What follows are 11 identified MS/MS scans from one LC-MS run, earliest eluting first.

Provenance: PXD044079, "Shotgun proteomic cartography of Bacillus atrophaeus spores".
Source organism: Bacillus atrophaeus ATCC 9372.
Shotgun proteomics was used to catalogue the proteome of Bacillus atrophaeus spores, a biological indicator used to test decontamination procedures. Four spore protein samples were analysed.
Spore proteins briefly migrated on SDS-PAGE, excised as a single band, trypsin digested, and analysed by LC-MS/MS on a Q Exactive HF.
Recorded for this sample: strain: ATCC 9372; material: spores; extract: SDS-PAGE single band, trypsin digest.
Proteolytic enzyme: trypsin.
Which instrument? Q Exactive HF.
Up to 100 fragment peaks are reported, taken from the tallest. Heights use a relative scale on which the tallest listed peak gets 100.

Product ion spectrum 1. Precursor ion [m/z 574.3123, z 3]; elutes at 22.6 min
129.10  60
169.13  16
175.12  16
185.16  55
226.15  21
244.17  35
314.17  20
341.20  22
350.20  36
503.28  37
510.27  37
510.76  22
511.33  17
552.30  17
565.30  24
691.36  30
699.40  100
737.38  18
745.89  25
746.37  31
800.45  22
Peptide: VIQHEEGKTPVTGTPK (prob. 0.90)
Calculated mass: 1719.9155 Da
Bonds covered: 4 of 15
Species: Bacillus atrophaeus
Stretches of unproven order: V1-K8, P10-V11, T12-T14, P15-K16
Ions assigned: 244.17 y2 +PK | 503.28 y5 +TGT | 699.40 y7 +PV | 350.20 y7++ | 800.45 y8 +T | 129.10 y1-H2O | 226.15 y2-H2O | 341.20 y7-H2O++ | 745.89 y14-H2O++ | 185.16 a2

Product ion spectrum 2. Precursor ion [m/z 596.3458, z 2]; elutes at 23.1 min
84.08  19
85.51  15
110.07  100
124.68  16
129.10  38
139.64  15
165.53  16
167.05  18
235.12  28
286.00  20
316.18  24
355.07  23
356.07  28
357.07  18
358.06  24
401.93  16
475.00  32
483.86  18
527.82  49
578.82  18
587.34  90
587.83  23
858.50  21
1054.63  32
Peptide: HPVIKIDQNK (prob. 0.90)
Calculated mass: 1190.6772 Da
Bonds covered: 3 of 9
Species: Bacillus atrophaeus
Stretches of unproven order: I4-K10
Ions assigned: 858.50 y7 | 1054.63 y9 +PV | 527.82 y9++ | 235.12 b2 +HP | 129.10 y1-H2O | 316.18 b3-H2O | 587.34 parent-H2O++ | 587.83 parent-NH3++ | 84.08 imm K-NH3 | 110.07 imm H

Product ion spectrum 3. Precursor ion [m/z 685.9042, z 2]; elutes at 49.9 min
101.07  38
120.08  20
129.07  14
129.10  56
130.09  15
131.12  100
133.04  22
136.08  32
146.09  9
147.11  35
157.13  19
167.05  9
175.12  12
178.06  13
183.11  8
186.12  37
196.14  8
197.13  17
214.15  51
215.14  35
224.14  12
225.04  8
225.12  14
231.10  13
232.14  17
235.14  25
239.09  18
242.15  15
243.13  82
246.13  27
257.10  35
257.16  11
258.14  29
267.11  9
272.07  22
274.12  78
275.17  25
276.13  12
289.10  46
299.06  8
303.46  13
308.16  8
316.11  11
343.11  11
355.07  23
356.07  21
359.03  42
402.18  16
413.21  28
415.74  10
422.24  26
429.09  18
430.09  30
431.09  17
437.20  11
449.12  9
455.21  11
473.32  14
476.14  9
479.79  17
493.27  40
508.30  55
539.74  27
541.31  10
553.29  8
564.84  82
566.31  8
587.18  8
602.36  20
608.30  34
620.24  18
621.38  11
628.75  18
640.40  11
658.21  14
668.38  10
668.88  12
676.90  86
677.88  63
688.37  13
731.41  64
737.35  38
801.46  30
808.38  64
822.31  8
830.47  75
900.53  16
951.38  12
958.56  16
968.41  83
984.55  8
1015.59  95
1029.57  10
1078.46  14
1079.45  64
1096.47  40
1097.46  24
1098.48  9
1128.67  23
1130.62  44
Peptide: ELIGKVEELKGR (prob. 0.99)
Calculated mass: 1369.7929 Da
Bonds covered: 10 of 11
Species: Bacillus atrophaeus
Stretches of unproven order: L9-K10
Ions assigned: 175.12 y1 +R | 232.14 y2 +G | 473.32 y4 +LK | 602.36 y5 +E | 731.41 y6 +E | 830.47 y7 +V | 415.74 y7++ | 958.56 y8 +K | 479.79 y8++ | 1015.59 y9 +G | 508.30 y9++ | 1128.67 y10 +I | 564.84 y10++ | 621.38 y11++ +L | 243.13 b2 +EL | 640.40 b6 | 225.12 b2-H2O | 215.14 a2 | 676.90 parent-H2O++
Probable co-eluting peptide: LC[+57.0215]QC[+57.0215]AEDAFQK (2+, m/z 685.30): 147.11 y1 | 274.12 b2 | 275.17 y2 | 402.18 b3 | 422.24 y3 | 493.27 y4 | 608.30 y5 | 737.35 y6 | 808.38 y7 | 968.41 y8 | 1096.47 y9

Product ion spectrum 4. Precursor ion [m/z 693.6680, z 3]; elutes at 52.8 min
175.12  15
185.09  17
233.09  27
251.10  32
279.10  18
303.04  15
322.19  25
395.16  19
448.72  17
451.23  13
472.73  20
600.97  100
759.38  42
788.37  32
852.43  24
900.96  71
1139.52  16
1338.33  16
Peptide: YDPSVHQLKDGEKMEFR (prob. 0.90)
Calculated mass: 2077.9891 Da
Bonds covered: 7 of 16
Species: Bacillus atrophaeus
Stretches of unproven order: Y1-D2, S4-V5, H6-D10, G11-M14
Ions assigned: 175.12 y1 +R | 322.19 y2 +F | 451.23 y3 +E | 448.72 y7++ | 759.38 y12++ | 852.43 y14++ +SV | 900.96 y15++ +P | 600.97 y15+++ | 279.10 b2 +YD | 251.10 a2 | 185.09 internal PS

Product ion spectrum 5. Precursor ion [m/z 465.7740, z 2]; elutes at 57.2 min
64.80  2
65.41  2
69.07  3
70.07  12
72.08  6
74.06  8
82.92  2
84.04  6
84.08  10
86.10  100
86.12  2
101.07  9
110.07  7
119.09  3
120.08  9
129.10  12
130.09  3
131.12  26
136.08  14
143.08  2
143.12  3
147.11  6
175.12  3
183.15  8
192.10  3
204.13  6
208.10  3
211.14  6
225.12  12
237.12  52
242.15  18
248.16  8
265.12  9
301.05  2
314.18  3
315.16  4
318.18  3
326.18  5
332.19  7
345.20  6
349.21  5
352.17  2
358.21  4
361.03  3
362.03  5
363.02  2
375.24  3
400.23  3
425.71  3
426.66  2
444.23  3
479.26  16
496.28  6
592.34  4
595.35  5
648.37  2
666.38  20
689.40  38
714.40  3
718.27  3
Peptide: IQPIFQGK (prob. 0.99)
Calculated mass: 929.5335 Da
Bonds covered: 6 of 7
Species: Bacillus atrophaeus
Stretches of unproven order: I1-Q2
Ions assigned: 147.11 y1 +K | 204.13 y2 +G | 332.19 y3 +Q | 479.26 y4 +F | 592.34 y5 +I | 689.40 y6 +P | 345.20 y6++ | 242.15 b2 +IQ | 129.10 y1-H2O | 130.09 y1-NH3 | 314.18 y3-H2O | 315.16 y3-NH3 | 225.12 b2-NH3 | 183.15 internal PI-CO | 211.14 internal PI | 358.21 internal PIF | 70.07 imm P | 84.04 imm Q-NH3 | 84.08 imm K-NH3 | 86.10 imm L/I | 101.07 imm Q | 120.08 imm F
Probable co-eluting peptide: TYAVFTTK (2+, m/z 465.75): 248.16 y2 | 265.12 b2 | 349.21 y3 | 496.28 y4 | 595.35 y5 | 666.38 y6

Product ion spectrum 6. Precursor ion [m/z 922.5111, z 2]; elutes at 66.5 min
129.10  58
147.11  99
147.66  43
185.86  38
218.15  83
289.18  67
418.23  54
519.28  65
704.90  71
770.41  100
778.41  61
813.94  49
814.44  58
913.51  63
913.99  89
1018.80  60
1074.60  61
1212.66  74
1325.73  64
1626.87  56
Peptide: RLKEQDLSIELTEAAK (prob. 0.90)
Calculated mass: 1843.0051 Da
Bonds covered: 7 of 15
Species: Bacillus atrophaeus
Stretches of unproven order: R1-D6, L7-E10
Ions assigned: 147.11 y1 +K | 218.15 y2 +A | 289.18 y3 +A | 418.23 y4 +E | 519.28 y5 +T | 1074.60 y10 | 770.41 b6 | 1212.66 b10 | 1325.73 b11 +L | 778.41 b13++ +TE | 1626.87 b14 +A | 813.94 b14++ | 129.10 y1-H2O | 704.90 b12-H2O++ | 913.51 parent-H2O++ | 913.99 parent-NH3++ | 814.44 b14++ iso1

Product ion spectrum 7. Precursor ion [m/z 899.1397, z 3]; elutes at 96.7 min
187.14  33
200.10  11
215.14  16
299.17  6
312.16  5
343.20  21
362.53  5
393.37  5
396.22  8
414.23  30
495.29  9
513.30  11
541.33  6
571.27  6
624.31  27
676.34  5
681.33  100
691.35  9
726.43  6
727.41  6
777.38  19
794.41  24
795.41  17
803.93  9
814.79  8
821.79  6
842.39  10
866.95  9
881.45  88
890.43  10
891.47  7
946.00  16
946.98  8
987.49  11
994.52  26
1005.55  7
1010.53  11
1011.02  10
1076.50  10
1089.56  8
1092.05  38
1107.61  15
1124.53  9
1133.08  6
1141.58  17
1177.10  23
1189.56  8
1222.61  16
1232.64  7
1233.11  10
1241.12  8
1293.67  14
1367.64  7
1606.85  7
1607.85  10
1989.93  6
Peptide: TLQAVYEGQVGQKADLISIGGGTYAR (prob. 0.99)
Calculated mass: 2694.3977 Da
Bonds covered: 14 of 25
Species: Bacillus atrophaeus
Stretches of unproven order: T1-L2, G8-V10, G11-K13, A14-D15, G21-R26
Ions assigned: 624.31 y6 | 681.33 y7 +G | 794.41 y8 +I | 881.45 y9 +S | 994.52 y10 +I | 1107.61 y11 +L | 1293.67 y13 +AD | 1606.85 y16 +GQK | 803.93 y16++ | 946.00 y19++ +GQV | 1010.53 y20++ +E | 1092.05 y21++ +Y | 1141.58 y22++ +V | 1177.10 y23++ +A | 1241.12 y24++ +Q | 215.14 b2 +TL | 343.20 b3 +Q | 414.23 b4 +A | 513.30 b5 +V | 1089.56 b10 | 777.38 y8-NH3 | 795.41 y16-NH3++ | 1133.08 y22-NH3++ | 396.22 b4-H2O | 495.29 b5-H2O | 187.14 a2 | 200.10 internal QA | 299.17 internal QAV | 1607.85 y16 iso1

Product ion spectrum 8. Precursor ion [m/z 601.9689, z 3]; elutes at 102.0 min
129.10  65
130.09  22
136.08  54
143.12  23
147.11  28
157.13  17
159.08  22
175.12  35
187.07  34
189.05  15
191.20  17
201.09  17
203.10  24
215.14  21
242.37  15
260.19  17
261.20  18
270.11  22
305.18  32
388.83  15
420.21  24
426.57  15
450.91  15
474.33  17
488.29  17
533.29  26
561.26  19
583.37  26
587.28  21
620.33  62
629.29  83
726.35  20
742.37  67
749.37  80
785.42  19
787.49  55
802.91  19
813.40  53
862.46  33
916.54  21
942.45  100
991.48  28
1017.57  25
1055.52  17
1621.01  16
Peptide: RDLDELAELESLDTGK (prob. 0.99)
Calculated mass: 1802.8898 Da
Bonds covered: 10 of 15
Species: Bacillus atrophaeus
Stretches of unproven order: R1-E5, T14-G15
Ions assigned: 147.11 y1 +K | 305.18 y3 +TG | 420.21 y4 +D | 533.29 y5 +L | 620.33 y6 +S | 749.37 y7 +E | 862.46 y8 +L | 991.48 y9 +E | 629.29 b5 | 742.37 b6 +L | 813.40 b7 +A | 942.45 b8 +E | 1055.52 b9 +L | 129.10 y1-H2O | 130.09 y1-NH3 | 785.42 a7 | 159.08 internal TG | 201.09 internal AE

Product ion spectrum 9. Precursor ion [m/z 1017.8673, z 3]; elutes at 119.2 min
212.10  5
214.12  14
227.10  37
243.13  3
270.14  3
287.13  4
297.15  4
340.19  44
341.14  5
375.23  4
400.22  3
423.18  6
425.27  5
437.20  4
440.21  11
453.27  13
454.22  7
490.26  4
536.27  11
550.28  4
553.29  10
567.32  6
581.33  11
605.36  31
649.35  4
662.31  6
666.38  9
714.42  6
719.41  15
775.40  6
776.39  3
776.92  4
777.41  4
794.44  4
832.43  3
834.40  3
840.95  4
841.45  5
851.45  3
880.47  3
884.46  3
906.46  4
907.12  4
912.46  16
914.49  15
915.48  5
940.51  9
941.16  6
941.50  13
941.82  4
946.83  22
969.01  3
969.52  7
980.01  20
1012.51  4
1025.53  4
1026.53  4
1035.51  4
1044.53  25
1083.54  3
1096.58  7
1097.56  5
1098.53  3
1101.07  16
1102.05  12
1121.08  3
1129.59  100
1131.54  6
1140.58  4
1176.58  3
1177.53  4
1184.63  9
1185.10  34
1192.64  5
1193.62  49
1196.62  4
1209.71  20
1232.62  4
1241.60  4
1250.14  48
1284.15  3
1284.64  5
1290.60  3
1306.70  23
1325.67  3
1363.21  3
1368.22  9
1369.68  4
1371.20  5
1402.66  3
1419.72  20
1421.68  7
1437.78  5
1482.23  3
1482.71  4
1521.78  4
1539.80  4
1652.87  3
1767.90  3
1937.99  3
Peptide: VNPELLQGLEMFQDLDLRPENLQAIR (prob. 0.99)
Calculated mass: 3050.5859 Da
Bonds covered: 16 of 25
Species: Bacillus atrophaeus
Stretches of unproven order: V1-N2, L15-D16, L17-R18, P19-E20, N21-R26
Ions assigned: 714.42 y6 | 940.51 y8 +PE | 1209.71 y10 +LR | 605.36 y10++ | 719.41 y12++ +LD | 776.92 y13++ +D | 840.95 y14++ +Q | 914.49 y15++ +F | 980.01 y16++ +M | 1044.53 y17++ +E | 1101.07 y18++ +L | 1129.59 y19++ +G | 1193.62 y20++ +Q | 1250.14 y21++ +L | 1306.70 y22++ +L | 1371.20 y23++ +E | 1419.72 y24++ +P | 946.83 y24+++ | 214.12 b2 +VN | 440.21 b4 +PE | 553.29 b5 +L | 666.38 b6 +L | 794.44 b7 +Q | 851.45 b8 +G | 832.43 y14-NH3++ | 1035.51 y17-H2O++ | 1121.08 y19-NH3++ | 1184.63 y20-H2O++ | 1185.10 y20-NH3++ | 423.18 b4-NH3 | 536.27 b5-NH3 | 649.35 b6-NH3 | 777.41 b7-NH3 | 1482.71 b13-NH3 | 1937.99 b17-H2O | 212.10 internal NP | 227.10 internal PE | 243.13 internal EL | 340.19 internal PEL | 341.14 internal NPE | 453.27 internal PELL | 581.33 internal PELLQ | 841.45 y14++ iso1
Probable co-eluting peptide: VSQPATGENEVGIDLTLEVALHLGDDTVR (3+, m/z 1016.85): 375.23 y3 | 490.26 y4 | 662.31 y6 | 775.40 y7 | 1025.53 y9

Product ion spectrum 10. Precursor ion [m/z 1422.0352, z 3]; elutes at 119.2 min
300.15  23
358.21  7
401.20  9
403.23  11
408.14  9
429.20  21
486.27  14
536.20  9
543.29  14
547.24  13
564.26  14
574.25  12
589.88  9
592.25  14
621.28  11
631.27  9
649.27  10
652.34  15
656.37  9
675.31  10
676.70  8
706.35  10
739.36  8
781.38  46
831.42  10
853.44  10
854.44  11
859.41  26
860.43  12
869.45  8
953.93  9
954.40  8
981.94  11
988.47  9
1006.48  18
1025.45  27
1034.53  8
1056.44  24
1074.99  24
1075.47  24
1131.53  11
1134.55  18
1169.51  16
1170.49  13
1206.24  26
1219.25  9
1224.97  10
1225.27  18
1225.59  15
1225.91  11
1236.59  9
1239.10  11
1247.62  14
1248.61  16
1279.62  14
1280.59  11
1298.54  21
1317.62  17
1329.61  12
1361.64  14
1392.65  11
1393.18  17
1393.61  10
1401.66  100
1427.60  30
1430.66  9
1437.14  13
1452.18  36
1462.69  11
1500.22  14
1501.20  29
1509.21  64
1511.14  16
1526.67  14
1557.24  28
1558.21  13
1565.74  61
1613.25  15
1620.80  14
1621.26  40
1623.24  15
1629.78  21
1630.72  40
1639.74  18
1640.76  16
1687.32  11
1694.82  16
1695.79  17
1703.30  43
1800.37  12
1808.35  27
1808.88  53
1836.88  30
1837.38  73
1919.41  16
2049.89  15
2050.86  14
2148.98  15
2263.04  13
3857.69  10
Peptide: LADEYGPIFQLNTPAGTTIIVSGHELVEEIC[+57.0215]DESRFDK (prob. 0.99)
Calculated mass: 4263.0682 Da
Bonds covered: 24 of 37
Species: Bacillus atrophaeus
Stretches of unproven order: L1-D3, P7-I8, P14-A15, G16-I19, G23-H24, C31-D32, S34-K38
Ions assigned: 652.34 y5 | 781.38 y6 +E | 1056.44 y8 +C[+57.0215]D | 1169.51 y9 +I | 1298.54 y10 +E | 1427.60 y11 +E | 1526.67 y12 +V | 1639.74 y13 +L | 981.94 y16++ +GHE | 2049.89 y17 +S | 1025.45 y17++ | 2148.98 y18 +V | 1074.99 y18++ | 1131.53 y19++ +I | 1317.62 y23++ | 1401.66 y25++ +PA | 1452.18 y26++ +T | 1509.21 y27++ +N | 1565.74 y28++ +L | 1629.78 y29++ +Q | 1703.30 y30++ +F | 1836.88 y33++ +GPI | 300.15 b3 +LAD | 429.20 b4 +E | 592.25 b5 +Y | 649.27 b6 +G | 859.41 b8 +PI | 1006.48 b9 +F | 1134.55 b10 +Q | 1247.62 b11 +L | 1361.64 b12 +N | 1462.69 b13 +T | 1248.61 b24++ | 1280.59 y22-NH3++ | 1392.65 y25-H2O++ | 1393.18 y25-NH3++ | 1500.22 y27-H2O++ | 1557.24 y28-NH3++ | 1620.80 y29-H2O++ | 1621.26 y29-NH3++ | 1694.82 y30-NH3++ | 574.25 b5-H2O | 631.27 b6-H2O | 988.47 b9-H2O | 1919.41 b35-H2O++ | 401.20 a4 | 564.26 a5 | 621.28 a6 | 831.42 a8 | 358.21 internal PIF | 408.14 internal DEY | 1837.38 y33++ iso1

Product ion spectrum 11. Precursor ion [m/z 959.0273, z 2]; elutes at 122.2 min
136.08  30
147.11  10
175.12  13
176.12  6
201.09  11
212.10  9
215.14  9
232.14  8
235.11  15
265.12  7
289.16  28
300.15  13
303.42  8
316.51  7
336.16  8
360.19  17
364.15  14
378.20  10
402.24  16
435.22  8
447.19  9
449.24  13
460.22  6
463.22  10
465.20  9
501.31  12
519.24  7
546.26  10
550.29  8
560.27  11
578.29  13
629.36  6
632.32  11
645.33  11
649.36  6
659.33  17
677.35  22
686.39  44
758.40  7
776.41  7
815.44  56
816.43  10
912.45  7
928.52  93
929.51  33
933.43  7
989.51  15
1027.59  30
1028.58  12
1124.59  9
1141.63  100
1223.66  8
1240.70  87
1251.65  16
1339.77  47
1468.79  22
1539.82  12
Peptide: LTYAEVVNVIEGQVLGGR (prob. 0.99)
Calculated mass: 1916.0367 Da
Bonds covered: 16 of 17
Species: Bacillus atrophaeus
Stretches of unproven order: L1-T2
Ions assigned: 175.12 y1 +R | 232.14 y2 +G | 289.16 y3 +G | 402.24 y4 +L | 501.31 y5 +V | 629.36 y6 +Q | 686.39 y7 +G | 815.44 y8 +E | 928.52 y9 +I | 1027.59 y10 +V | 1141.63 y11 +N | 1240.70 y12 +V | 1339.77 y13 +V | 1468.79 y14 +E | 1539.82 y15 +A | 215.14 b2 +LT | 378.20 b3 +Y | 449.24 b4 +A | 578.29 b5 +E | 677.35 b6 +V | 776.41 b7 +V | 989.51 b9 +NV | 1124.59 y11-NH3 | 1223.66 y12-NH3 | 360.19 b3-H2O | 560.27 b5-H2O | 659.33 b6-H2O | 758.40 b7-H2O | 550.29 a5 | 649.36 a6 | 201.09 internal AE | 235.11 internal YA | 265.12 internal TY | 300.15 internal AEV | 336.16 internal TYA | 364.15 internal YAE | 463.22 internal YAEV | 465.20 internal TYAE | 136.08 imm Y